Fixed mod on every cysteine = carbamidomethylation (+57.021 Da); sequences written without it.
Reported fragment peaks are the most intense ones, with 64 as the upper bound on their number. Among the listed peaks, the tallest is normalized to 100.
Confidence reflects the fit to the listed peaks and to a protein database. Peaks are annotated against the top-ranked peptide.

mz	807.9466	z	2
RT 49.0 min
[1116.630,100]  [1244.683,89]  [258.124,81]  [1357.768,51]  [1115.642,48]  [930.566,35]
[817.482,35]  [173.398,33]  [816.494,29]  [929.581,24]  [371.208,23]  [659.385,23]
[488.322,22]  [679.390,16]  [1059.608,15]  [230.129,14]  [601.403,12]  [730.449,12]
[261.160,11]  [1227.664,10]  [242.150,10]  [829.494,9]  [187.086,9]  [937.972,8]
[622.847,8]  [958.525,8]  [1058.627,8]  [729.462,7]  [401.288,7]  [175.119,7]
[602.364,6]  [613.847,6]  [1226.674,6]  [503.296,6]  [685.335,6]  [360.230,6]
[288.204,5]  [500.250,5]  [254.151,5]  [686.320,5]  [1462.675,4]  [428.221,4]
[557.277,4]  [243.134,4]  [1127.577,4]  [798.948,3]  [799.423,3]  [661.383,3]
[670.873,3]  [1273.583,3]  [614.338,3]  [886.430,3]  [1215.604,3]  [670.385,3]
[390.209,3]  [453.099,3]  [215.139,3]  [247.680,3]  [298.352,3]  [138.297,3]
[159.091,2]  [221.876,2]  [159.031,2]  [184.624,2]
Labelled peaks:
y1 +R 175.119
y2 +L 288.204
y3 +L 401.288
y4 +S 488.322
y5 +I 601.403
y6 +Q 729.462
y7 +S 816.494
y8 +L 929.581
y9 +E 1058.627
y10 +G 1115.642
y11 +Q(deam) 1244.683
y11²⁺ 622.847
y12 +L 1357.768
y12²⁺ 679.390
b2 +AW 258.124
b3 +L 371.208
b4 +Q(deam) 500.250
b5 +G 557.277
b6 +E 686.320
b8 +LS 886.430
b10 +QI 1127.577
y11-H2O 1226.674
y11-NH3 1227.664
y11-H2O²⁺ 613.847
y11-NH3²⁺ 614.338
y12-H2O²⁺ 670.385
y12-NH3²⁺ 670.873
a2 230.129
p-H2O²⁺ 798.948
internal-LQ(deam)-CO 215.139
internal-QI 242.150
internal-LQ(deam) 243.134
immonium W 159.091
Putative peptide: AWLQ(deam)GELSQISLLR, probability 0.98
Formula: C73H119N19O22 | Theoretical neutral mass: 1613.8777 Da | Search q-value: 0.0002 | Protein match: Uncharacterized protein (FEAC_07730, A0A0D8FWN4) | Location: 172-185 | Neutral mass: 1613.879 Da | Order not shown by the fragments: A1-W2

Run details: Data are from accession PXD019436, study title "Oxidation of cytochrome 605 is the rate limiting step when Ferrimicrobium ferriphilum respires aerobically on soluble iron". Sample organism: Ferrimicrobium acidiphilum DSM 19497. Recorded for this sample: run type: fraction series; strain: DSM 19497; material: cells; fraction: basic reverse phase fraction 02. Proteolytic enzyme: trypsin. Instrument used: Orbitrap Fusion. Fragmentation used: HCD.